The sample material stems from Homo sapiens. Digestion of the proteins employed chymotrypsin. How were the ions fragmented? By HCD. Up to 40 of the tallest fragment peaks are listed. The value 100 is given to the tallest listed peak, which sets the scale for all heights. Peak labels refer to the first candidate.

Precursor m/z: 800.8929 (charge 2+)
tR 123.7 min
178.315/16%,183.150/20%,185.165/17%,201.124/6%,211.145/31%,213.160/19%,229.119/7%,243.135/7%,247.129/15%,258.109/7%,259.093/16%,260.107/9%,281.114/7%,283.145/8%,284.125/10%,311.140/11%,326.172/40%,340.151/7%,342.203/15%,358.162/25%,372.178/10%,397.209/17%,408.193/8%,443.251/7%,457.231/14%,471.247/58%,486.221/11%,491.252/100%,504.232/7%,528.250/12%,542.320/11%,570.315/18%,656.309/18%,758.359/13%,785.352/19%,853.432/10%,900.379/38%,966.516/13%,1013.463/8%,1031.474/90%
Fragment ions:
ion	m/z
y2	247.129
y4	504.232
y9	1031.474
b2	213.160
b3	342.203
b4	471.247
b5	570.315
b8	853.432
b9	966.516
y2-H2O	229.119
y3-H2O	358.162
y4-H2O	486.221
y9-H2O	1013.463
a2	185.165
a4	443.251
a5	542.320
int IE	243.135
int QE	258.109
int EE	259.093
int MQ	260.107
int PGE	284.125
int EVP	326.172
int IEE	372.178
int PGEL	397.209
int PGELM	528.250
int PGELMQ	656.309
Sequence: VIEEVPGELMQEDL (almost certain)
Modifications: none
Calculated monoisotopic mass: 1599.7702 Da
Error: +0.7 ppm
Bond coverage: 8 of 13
Order not shown by the fragments: V1-I2, P6-E8, Q11-E12, D13-L14